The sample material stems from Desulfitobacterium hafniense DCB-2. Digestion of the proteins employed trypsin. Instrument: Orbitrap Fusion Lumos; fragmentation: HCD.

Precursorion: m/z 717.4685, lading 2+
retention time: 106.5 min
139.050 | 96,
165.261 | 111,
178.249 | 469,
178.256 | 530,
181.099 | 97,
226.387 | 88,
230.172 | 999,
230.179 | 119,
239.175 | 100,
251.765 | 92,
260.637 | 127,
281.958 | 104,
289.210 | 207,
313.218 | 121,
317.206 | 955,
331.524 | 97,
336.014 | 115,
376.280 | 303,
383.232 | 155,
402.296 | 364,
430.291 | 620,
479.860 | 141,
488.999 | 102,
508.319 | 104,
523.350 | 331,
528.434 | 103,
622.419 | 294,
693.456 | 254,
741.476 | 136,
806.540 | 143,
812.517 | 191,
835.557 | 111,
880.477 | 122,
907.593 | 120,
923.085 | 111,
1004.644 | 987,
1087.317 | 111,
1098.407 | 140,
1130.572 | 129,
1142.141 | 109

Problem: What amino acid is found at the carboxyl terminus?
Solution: Lysine, written K.

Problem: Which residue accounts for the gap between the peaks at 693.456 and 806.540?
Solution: The difference is 113.084, which corresponds to leucine or isoleucine (L/I), residue mass 113.084.

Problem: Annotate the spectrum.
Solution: 376.280 y1, 523.350 y2, 622.419 y3, 693.456 y4, 806.540 y5, 907.593 y6, 1004.644 y7, 317.206 b1, 430.291 b2, 741.476 b5, 812.517 b6, 289.210 a1, 402.296 a2, 383.232 int PTLA, 230.172 cleaved tag

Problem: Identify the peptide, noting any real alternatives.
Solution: [TMT6plex]-SIPTLAVFK[TMT6plex]
Certainty: 0.99
Next best: n/a

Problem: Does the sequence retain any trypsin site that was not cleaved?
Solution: It has none.

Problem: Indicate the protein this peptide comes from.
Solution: Thioredoxin (Dhaf_3584, B8FQR4), residues 76 to 84.

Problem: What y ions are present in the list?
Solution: y1, y2, y3, y4, y5, y6 and y7.